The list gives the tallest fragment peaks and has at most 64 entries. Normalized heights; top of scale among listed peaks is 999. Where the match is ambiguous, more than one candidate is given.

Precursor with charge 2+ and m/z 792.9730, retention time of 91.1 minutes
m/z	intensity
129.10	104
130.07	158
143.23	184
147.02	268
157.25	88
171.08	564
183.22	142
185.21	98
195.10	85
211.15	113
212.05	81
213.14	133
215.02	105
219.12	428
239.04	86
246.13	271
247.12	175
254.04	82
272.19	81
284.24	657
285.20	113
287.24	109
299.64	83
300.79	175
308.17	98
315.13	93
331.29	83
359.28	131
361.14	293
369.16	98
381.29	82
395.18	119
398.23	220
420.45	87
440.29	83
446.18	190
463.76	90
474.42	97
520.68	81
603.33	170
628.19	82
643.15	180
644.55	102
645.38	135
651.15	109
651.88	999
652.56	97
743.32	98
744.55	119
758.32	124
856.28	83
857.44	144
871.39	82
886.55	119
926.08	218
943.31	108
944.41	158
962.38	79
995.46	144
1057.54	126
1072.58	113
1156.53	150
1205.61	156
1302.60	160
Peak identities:
m/z 147.02: y_1 +K
m/z 246.13: y_2 +V
m/z 359.28: y_3 +L
m/z 446.18: y_4 +S
m/z 171.08: b_2 +VA
m/z 284.24: b_3 +L
m/z 381.29: b_4 +P
m/z 129.10: y_1-H2O
m/z 130.07: y_1-NH3
m/z 143.23: a_2
Top candidate: VALPPLSNSFISLVK (high, 99%)
PTMs: none
Chemical formula: C75H125N17O20
Error: +1.7 ppm
Intensity explained: 25%
Backbone bonds with an ion: 7 of 14
Order not shown by the fragments: V1-A2, P5-I11

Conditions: Organism(s): Salmonella phage SPN3US. Experimental condition: material: cells; medium: M9CA medium with glucose. The protein sample was treated with trypsin for digestion. Instrument of acquisition: Orbitrap Fusion Lumos. Expect fragment mass errors of up to 0.5 m/z.